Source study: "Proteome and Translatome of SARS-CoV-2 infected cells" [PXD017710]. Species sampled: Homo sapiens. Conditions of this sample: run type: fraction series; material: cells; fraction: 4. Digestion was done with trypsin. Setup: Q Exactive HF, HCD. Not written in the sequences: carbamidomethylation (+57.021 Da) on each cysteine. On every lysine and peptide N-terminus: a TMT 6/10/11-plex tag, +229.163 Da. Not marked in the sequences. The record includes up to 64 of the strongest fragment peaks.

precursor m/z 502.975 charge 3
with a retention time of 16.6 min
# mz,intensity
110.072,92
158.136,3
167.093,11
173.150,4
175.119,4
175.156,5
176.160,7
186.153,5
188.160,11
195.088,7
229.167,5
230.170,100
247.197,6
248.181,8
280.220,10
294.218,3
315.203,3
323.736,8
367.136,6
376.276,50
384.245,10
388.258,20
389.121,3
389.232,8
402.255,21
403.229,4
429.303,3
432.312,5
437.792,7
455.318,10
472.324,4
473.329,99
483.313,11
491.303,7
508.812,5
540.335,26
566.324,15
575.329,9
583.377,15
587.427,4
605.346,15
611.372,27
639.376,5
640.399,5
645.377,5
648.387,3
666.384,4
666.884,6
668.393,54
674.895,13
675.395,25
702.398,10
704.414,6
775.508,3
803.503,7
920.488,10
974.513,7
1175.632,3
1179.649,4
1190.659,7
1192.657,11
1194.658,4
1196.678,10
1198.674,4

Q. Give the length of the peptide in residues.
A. A total of 7 residues.

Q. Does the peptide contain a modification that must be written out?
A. The answer is no.

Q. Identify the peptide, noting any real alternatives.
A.
#1 KSEVNDK [99%]

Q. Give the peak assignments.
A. y1 +K 376.276 | y2 +D 491.303 | y3 +N 605.346 | y4 +V 704.414 | y6 +SE 920.488 | b1 +K 587.427 | b1^2 294.218 | b3 +SE 803.503 | b3^2 402.255 | b5^2 +VN 508.812 | b6^2 +D 566.324 | a3 775.508 | whole tag 230.170

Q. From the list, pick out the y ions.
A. y1, y2, y3, y4 and y6.

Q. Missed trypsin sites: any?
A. Cleavage was missed after K1, for a total of 1.